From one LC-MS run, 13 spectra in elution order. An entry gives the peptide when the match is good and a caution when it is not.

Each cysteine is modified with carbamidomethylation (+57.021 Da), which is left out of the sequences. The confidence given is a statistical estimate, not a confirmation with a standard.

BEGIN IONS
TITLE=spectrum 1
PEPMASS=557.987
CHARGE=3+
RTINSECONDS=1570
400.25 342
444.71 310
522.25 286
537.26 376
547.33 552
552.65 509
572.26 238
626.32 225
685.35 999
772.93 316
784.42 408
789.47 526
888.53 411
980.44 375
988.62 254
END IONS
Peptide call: KQEEGIVVNKFK(+27.99)PK [40%]
Interpreted peaks:
  685.35 b6
  547.33 y4
  789.47 y6
  888.53 y7
  784.42 b7
  400.25 y3

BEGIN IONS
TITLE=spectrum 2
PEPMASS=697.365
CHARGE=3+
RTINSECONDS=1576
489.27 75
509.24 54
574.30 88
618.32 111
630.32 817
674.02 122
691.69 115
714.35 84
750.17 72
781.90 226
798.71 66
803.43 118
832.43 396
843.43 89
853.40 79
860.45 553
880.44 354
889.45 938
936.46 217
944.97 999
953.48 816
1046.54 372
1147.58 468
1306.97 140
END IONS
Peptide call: ALQNTCLK(+14.02)TWGGKEENVK [85%]
Elemental formula: C90H148N26O29S | Protein: Fructose-bisphosphate aldolase 1, chloroplastic (FBA1, Q9SJU4) | Species: Arabidopsis thaliana
Interpreted peaks:
  944.97 y16-NH3^2+
  889.45 y15^2+
  953.48 y16^2+
  860.45 y8
  1147.58 y10
  832.43 y14^2+
  1046.54 y9
  880.44 y15-H2O^2+
  781.90 y13^2+
  803.43 y7
  691.69 precursor-NH3^3+
  618.32 y5
  843.43 y8-NH3
  574.30 y10^2+
  489.27 y4

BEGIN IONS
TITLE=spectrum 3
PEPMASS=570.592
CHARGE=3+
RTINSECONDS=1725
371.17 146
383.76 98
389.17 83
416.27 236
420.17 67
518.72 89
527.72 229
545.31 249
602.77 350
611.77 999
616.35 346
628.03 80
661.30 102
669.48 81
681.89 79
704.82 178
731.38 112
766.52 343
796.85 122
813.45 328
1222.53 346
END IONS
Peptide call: VSDSVPAPSDDAEQLR and an aluminium ion in place of three protons (+23.958 Da), position not fixed by the fragments [90%]
Protein: Annexin D1 (ANN1, Q9SYT0) | Species: Arabidopsis thaliana
Interpreted peaks:
  611.77 y11^2+
  602.77 y11-H2O^2+
  616.35 y5
  1222.53 y11
  545.31 y4
  416.27 y3
  527.72 y9^2+
  704.82 y13^2+
  796.85 y15-H2O^2+
  731.38 y6
  661.30 y12^2+
  518.72 y9-H2O^2+
  389.17 b4

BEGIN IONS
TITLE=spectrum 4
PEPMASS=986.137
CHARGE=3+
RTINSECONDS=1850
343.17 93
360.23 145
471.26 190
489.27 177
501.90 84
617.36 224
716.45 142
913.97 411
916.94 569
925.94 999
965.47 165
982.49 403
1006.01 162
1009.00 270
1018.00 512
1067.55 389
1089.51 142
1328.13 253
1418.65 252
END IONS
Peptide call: GGSTGYDNAVALPAGGRGDEEELVKENVK with an aluminium ion in place of three protons (+23.958 Da) (unlocalised) [40%]
Interpreted peaks:
  925.94 y17^2+
  916.94 y17-H2O^2+
  1018.00 y19^2+
  982.49 y18^2+
  1067.55 y20^2+
  1009.00 y19-H2O^2+
  617.36 y5
  471.26 y4-H2O
  489.27 y4
  360.23 y3
  1089.51 b12-NH3
  716.45 y6

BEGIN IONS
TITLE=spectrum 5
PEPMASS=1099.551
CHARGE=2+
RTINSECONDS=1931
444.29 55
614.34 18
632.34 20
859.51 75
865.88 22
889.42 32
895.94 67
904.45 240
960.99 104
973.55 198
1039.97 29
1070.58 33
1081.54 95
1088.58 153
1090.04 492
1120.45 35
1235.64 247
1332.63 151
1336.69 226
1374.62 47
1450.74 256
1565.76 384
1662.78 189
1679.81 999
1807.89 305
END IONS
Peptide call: EFIKNDNTFDNSTNIAVVR as its M+1 isotope [99%]
Elemental formula: C95H149N27O33 | Protein: Uncharacterized methyltransferase At2g41040, chloroplastic (At2g41040, Q0WPT7) | Species: Arabidopsis thaliana
Interpreted peaks:
  1679.81 y15
  1090.04 precursor-H2O^2+
  1565.76 y14
  1807.89 y16
  1450.74 y13
  1235.64 y11
  904.45 y16^2+
  1336.69 y12
  973.55 y9
  1662.78 y15-NH3
  1088.58 y10
  960.99 y17^2+
  859.51 y8
  895.94 y16-NH3^2+
  444.29 y4
  632.34 b5
  614.34 b5-H2O

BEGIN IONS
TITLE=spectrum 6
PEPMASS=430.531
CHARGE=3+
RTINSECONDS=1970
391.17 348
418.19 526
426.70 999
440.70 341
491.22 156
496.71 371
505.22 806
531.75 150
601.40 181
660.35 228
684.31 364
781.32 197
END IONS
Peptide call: KAEQWNVEVY with an aluminium ion in place of three protons (+23.958 Da); the site is not settled [40%]
Interpreted peaks:
  505.22 b8^2+
  496.71 b8-NH3^2+
  391.17 b6^2+
  440.70 b7^2+
  781.32 b6

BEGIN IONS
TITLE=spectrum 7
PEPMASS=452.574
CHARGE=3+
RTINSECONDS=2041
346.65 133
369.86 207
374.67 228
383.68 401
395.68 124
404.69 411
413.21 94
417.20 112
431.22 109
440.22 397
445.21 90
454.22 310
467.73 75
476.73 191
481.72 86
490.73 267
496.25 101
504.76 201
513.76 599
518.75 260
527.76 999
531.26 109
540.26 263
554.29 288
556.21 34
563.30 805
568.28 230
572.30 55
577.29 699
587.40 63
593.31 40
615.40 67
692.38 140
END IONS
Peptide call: GDRGELRVFVIA with an aluminium ion in place of three protons (+23.958 Da); the site is not settled [40%]
Interpreted peaks:
  527.76 b9^2+
  577.29 b10^2+
  404.69 b7^2+
  454.22 b8^2+
  518.75 b9-H2O^2+
  568.28 b10-H2O^2+
  395.68 b7-H2O^2+
  445.21 b8-H2O^2+

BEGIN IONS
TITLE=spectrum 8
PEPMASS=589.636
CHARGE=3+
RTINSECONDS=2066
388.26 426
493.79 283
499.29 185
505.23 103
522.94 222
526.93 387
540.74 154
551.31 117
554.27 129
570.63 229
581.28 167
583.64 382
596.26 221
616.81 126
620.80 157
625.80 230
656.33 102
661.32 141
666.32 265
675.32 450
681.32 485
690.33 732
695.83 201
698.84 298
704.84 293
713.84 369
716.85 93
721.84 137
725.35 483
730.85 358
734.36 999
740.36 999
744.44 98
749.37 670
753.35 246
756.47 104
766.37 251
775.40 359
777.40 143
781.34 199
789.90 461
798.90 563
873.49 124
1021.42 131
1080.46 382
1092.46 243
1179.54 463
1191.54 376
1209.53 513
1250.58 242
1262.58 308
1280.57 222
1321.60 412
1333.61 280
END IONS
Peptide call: GLVASVDDLERAEVAAK with an aluminium ion in place of three protons (+23.958 Da); the site is not settled [90%]
Interpreted peaks:
  740.36 y14-H2O^2+
  690.33 b13^2+
  749.37 y14^2+
  798.90 y15^2+
  681.32 b13-H2O^2+
  1179.54 b11
  789.90 y15-H2O^2+
  388.26 y4
  583.64 precursor-H2O^3+
  713.84 y13^2+
  775.40 b15^2+
  730.85 b14-H2O^2+
  704.84 y13-H2O^2+
  493.79 y9^2+
  666.32 b7
  766.37 b15-H2O^2+
  1250.58 b12
  625.80 b12^2+
  570.63 y16^3+
  781.34 b8
  499.29 y5-H2O
  581.28 b11-H2O^2+
  620.80 y11^2+
  661.32 y12-H2O^2+
  616.81 b12-H2O^2+
  873.49 y8
  551.31 y10^2+
  744.44 y7

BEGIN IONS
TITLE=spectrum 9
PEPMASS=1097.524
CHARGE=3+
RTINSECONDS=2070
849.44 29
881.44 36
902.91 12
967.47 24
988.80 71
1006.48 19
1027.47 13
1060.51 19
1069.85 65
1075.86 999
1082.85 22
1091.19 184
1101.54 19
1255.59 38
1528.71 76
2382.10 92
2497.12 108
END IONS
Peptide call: LPDSFRPSSNPGTGDFEVTYVDDTM(+15.99)RITR as its M+1 isotope [60%]
Interpreted peaks:
  1075.86 precursor-CH4SO^3+
  1091.19 precursor-H2O^3+
  2497.12 b23
  2382.10 b22
  1528.71 b15
  988.80 y26^3+
  881.44 y14^2+
  849.44 y14-CH4SO^2+
  1101.54 b10
  902.91 b17^2+

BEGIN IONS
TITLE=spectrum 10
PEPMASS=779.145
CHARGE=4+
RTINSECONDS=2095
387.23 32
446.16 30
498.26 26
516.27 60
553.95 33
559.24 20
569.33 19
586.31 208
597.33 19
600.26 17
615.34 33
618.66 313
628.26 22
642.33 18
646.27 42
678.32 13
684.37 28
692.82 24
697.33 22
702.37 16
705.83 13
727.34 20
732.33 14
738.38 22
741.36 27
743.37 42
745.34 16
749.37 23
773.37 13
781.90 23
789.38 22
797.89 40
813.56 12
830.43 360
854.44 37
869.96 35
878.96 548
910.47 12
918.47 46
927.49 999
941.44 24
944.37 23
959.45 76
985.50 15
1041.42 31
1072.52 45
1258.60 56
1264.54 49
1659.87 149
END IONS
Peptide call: SSLVEVSIGGESDPPPSSSGSGGDDKQIALLK [90%]
Elemental formula: C131H217N35O52
Interpreted peaks:
  927.49 y19^2+
  878.96 y18^2+
  830.43 y17^2+
  618.66 y19^3+
  586.31 y18^3+
  1659.87 y17
  516.27 b5
  918.47 y19-H2O^2+
  869.96 y18-H2O^2+
  615.34 b6
  553.95 y17^3+
  387.23 b4
  498.26 b5-H2O
  781.90 y16^2+
  738.38 y15^2+
  597.33 b6-H2O
  702.37 b7
  813.56 y7

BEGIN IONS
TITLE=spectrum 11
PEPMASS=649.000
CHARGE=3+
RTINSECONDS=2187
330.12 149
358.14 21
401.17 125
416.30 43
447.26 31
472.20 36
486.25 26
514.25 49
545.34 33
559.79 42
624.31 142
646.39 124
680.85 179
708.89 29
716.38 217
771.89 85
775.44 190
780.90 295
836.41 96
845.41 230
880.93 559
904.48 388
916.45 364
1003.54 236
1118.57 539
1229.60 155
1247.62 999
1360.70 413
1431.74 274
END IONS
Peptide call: LAAEEAIEDVEETERLK [99%]
Elemental formula: C82H137N21O33
Interpreted peaks:
  1247.62 y10
  880.93 y15^2+
  1118.57 y9
  1360.70 y11
  904.48 y7
  916.45 y16^2+
  780.90 y13^2+
  1431.74 y12
  1003.54 y8
  845.41 y14^2+
  716.38 y12^2+
  775.44 y6
  680.85 y11^2+
  1229.60 y10-H2O
  624.31 y10^2+
  401.17 internal AAEE
  646.39 y5
  836.41 y14-H2O^2+
  771.89 y13-H2O^2+
  514.25 b5
  416.30 y3
  559.79 y9^2+
  545.34 y4
  486.25 a5

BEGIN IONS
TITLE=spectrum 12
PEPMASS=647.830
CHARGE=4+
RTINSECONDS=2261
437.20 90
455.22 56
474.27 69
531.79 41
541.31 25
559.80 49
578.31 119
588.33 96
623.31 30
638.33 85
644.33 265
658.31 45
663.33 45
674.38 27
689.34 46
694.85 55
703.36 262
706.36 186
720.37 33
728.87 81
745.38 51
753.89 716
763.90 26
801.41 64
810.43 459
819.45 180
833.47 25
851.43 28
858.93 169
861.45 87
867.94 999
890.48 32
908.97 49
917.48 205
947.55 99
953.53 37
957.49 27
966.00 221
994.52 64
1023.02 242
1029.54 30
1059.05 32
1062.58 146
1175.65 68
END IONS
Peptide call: ELETAGGPVDLTDDLDKLQGKW(+31.99)R [85%]
Elemental formula: C111H178N30O41
Interpreted peaks:
  867.94 y14^2+
  753.89 y12^2+
  810.43 y13^2+
  644.33 y16^3+
  703.36 y11^2+
  1023.02 y18^2+
  966.00 y16^2+
  917.48 y15^2+
  706.36 y5
  819.45 y6
  858.93 y14-H2O^2+
  1062.58 y8
  578.31 y4
  947.55 y7
  588.33 y9^2+
  474.27 y7^2+
  1175.65 y9
  994.52 y17^2+
  801.41 y13-H2O^2+
  455.22 b4-H2O
  694.85 y11-NH3^2+
  745.38 y12-NH3^2+
  908.97 y15-NH3^2+
  689.34 y5-NH3
  663.33 y17^3+
  658.31 b7
  531.79 y8^2+
  957.49 y16-NH3^2+

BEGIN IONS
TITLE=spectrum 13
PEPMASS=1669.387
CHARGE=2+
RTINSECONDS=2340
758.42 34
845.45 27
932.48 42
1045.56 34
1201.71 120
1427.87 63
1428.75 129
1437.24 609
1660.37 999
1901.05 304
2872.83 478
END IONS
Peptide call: IITHPNFNGNTLDNDIMLIK(+28.03)LSSPATLNSR [40%]
Interpreted peaks:
  1660.37 precursor-H2O^2+
  1437.24 y26^2+
  1901.05 y17
  1428.75 y26-NH3^2+
  1427.87 y13
  932.48 y9
  758.42 y7
  1045.56 y10
  845.45 y8

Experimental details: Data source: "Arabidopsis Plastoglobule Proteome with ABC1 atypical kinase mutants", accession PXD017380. Sampled organism(s): Arabidopsis thaliana. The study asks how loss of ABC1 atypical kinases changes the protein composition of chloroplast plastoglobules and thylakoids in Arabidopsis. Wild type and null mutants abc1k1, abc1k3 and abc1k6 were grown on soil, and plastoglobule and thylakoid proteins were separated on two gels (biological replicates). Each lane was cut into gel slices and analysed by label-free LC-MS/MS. Thylakoids pelleted from leaf homogenate; plastoglobules released by sonication and floated on sucrose, lyophilized; SDS-PAGE, lanes cut into 7 or 9 slices, in-gel trypsin digestion; label-free nano-LC-MS/MS on Q Exactive. The sample: strain: Col-0; time: 2.5 weeks growth; medium: soil, 16 hour photoperiod. Digestion protease: trypsin. Instrument used: Q Exactive.